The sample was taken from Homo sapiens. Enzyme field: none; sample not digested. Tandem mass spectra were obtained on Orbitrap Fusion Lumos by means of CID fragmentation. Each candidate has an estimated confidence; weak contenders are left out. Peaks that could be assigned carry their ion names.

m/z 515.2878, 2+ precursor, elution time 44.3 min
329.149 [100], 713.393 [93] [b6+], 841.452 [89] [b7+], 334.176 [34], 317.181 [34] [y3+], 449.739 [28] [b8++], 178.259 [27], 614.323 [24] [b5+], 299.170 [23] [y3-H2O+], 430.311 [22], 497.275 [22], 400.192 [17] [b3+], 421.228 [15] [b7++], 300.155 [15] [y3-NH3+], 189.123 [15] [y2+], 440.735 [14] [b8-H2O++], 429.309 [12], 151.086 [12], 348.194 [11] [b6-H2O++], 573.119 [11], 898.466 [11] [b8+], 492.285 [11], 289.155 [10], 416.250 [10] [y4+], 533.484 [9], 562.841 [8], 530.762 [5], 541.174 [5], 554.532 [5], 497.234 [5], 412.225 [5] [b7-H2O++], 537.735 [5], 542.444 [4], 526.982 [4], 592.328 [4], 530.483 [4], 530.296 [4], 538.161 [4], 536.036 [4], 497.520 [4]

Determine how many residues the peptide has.
Residues: 9.

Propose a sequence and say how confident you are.
RQDLTVQGI, confident

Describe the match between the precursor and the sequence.
Calculated m/z: 515.2880; error: -0.4 ppm.

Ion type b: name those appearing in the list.
b3, b5, b6, b7 and b8.